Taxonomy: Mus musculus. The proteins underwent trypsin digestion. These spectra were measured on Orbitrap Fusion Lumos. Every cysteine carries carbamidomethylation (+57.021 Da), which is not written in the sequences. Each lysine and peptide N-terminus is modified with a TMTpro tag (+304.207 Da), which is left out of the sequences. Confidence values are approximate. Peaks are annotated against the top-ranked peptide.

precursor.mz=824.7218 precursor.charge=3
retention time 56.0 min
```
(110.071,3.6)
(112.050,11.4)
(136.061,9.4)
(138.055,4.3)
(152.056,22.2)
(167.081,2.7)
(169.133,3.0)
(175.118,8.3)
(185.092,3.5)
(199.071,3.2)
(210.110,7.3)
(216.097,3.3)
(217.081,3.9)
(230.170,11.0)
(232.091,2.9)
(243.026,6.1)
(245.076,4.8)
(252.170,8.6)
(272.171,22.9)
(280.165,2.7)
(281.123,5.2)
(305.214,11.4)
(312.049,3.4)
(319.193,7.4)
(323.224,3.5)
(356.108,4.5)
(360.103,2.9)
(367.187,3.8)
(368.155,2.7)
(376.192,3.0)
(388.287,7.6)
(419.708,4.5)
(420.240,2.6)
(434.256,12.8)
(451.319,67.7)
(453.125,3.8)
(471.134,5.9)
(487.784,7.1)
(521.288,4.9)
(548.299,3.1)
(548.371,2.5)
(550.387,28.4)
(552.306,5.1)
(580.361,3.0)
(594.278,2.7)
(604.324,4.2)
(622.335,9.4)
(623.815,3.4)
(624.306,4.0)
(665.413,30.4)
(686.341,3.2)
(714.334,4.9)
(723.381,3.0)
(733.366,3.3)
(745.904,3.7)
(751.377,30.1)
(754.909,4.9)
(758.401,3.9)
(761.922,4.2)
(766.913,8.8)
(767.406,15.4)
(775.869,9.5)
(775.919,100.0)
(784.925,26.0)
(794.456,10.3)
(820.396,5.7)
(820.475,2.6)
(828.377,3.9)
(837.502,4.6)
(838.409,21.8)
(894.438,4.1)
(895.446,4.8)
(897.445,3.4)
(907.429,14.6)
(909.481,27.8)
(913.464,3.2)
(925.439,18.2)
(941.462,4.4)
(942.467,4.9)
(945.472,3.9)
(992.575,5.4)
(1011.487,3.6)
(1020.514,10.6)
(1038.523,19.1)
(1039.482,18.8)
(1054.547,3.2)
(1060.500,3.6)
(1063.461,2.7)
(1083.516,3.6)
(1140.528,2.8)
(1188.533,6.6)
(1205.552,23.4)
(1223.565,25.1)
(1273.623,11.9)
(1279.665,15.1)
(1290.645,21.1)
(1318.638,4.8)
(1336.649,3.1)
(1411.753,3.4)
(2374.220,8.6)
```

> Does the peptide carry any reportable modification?
Yes. Present: phosphorylation on T9.

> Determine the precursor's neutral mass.
Taking the proton mass 1.00728 off the m/z and then multiplying by 3 gives 2471.144 Da.

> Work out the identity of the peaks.
451.319 y1 +K
550.387 y2 +V
665.413 y3 +D
794.456 y4 +E
909.481 y5 +D
1038.523 y6 +E
434.256 b1 +E
521.288 b2 +S
622.335 b3 +T
751.377 b4 +E
838.409 b5 +S
925.439 b6 +S
1039.482 b7 +N
1140.528 b8 +T
1020.514 y6-H2O
604.324 b3-H2O
733.366 b4-H2O
820.396 b5-H2O
907.429 b6-H2O
1223.565 b9-H3PO4
1336.649 b10-H3PO4
723.381 a4
897.445 a6
1011.487 a7
360.103 int DED
305.214 tag ion

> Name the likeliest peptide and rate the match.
{"ESTESSNTT[Phospho]IEDEDVK": 0.85, "ESTESSNT[Phospho]TIEDEDVK": 0.10}

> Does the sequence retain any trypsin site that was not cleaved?
No missed cleavages.

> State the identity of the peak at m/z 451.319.
For m/z 451.319, the assignment is y1: the last residue (K), charge 1+.

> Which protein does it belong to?
Calcium/calmodulin-dependent protein kinase type II subunit delta (Camk2d, Q6PHZ2), residues 329 to 344.